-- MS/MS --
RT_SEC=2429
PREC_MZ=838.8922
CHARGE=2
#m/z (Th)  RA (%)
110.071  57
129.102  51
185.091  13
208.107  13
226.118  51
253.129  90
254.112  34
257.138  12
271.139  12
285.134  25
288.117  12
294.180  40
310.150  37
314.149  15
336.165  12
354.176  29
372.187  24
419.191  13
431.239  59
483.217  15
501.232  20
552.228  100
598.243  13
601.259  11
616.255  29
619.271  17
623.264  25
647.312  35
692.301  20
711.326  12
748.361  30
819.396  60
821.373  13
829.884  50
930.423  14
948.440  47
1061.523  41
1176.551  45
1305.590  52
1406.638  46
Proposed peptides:
1) (fo)-NKTEDLEATSEHFK | very likely, 90%
Modified residues: formylation on the N-terminus
Formula: C71H109N19O28
Calculated monoisotopic mass: 1675.7689 Da
Bond coverage: 10 of 13
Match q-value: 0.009
Protein match: Vesicle-associated membrane protein 8 (VAMP8, Q9BV40)
Residues the ladder does not order: N1-K2, S10-E11, F13-K14
Fragment matches: imm H (110.071), y1-H2O (129.102), b2-H2O (253.129), b2-NH3 (254.112), internal HF-CO (257.138), b2 (271.139), internal HF (285.134), y2 (294.180), b3-H2O (354.176), b3 (372.187), y3 (431.239), b4-H2O (483.217), b4 (501.232), b5-H2O (598.243), b5 (616.255), y5 (647.312), b12++ (692.301), b6-H2O (711.326), y6 (748.361), y7 (819.396), precursor-H2O++ (829.884), y8-H2O (930.423), y8 (948.440), y9 (1061.523), y10 (1176.551), y11 (1305.590), y12 (1406.638)

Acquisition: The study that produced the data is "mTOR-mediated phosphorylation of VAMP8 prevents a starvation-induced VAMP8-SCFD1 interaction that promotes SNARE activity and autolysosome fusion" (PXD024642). This one is from Homo sapiens. For digestion, trypsin was used. MS2 spectra: HCD, acquired on LTQ Orbitrap.